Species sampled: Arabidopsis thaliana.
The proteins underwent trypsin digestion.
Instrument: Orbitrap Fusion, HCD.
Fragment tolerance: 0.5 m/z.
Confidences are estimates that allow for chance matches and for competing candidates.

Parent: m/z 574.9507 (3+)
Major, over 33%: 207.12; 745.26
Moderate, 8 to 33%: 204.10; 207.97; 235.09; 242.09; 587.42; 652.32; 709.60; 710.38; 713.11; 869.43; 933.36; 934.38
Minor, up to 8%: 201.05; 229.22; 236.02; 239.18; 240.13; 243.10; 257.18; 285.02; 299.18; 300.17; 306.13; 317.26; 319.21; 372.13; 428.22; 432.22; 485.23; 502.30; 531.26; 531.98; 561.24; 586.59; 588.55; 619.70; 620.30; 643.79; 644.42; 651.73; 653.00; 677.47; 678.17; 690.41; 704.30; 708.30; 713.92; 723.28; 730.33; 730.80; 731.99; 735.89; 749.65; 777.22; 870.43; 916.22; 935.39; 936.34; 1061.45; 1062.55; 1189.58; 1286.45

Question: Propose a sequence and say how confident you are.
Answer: SFADLQKPQM[Oxidation]ELDGK
Reliability: confident, 99%

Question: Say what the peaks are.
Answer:
- 204.10: y2
- 207.12: a2
- 235.09: b2
- 306.13: b3
- 319.21: y3
- 432.22: y4
- 531.26: y9²⁺
- 561.24: y5
- 652.32: y11²⁺
- 708.30: y6
- 709.60: y12²⁺
- 745.26: y13²⁺
- 869.43: b8-H2O
- 933.36: y8
- 934.38: y8+i
- 1061.45: y9
- 1189.58: y10

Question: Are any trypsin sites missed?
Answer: It has none.

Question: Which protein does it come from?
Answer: Delta-1-pyrroline-5-carboxylate synthase B (P5CSB, P54888), residues 79 to 93 (other genes whose proteins hold it: 1).

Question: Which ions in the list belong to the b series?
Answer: b2 and b3.